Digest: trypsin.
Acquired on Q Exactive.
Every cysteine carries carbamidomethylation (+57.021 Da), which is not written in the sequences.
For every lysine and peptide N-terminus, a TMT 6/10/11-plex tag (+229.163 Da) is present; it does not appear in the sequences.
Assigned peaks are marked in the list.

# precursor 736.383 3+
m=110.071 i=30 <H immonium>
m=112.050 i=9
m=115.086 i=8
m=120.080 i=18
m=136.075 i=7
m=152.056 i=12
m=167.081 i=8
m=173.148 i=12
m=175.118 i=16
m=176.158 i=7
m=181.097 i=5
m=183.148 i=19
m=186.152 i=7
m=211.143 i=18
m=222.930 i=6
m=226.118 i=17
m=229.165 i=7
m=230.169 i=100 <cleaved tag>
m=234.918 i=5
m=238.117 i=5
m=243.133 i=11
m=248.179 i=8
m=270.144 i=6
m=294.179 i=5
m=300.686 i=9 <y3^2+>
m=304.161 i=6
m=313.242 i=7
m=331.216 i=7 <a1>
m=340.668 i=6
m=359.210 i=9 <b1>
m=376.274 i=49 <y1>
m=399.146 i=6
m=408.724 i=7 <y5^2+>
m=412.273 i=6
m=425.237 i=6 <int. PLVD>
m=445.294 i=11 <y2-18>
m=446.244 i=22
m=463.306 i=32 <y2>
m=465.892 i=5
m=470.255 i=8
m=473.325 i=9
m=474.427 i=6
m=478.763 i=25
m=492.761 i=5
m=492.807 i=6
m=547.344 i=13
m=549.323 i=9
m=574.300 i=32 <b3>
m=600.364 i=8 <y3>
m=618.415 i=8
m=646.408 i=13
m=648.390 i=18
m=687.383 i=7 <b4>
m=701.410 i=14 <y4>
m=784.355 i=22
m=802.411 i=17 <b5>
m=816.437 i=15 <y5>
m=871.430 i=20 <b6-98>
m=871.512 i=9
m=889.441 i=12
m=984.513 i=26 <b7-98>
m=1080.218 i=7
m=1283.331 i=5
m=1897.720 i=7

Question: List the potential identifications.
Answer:
1) ETNLDS[Phospho]LPLVDTHSK - 99%

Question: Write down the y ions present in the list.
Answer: y1, y2, y3, y4 and y5.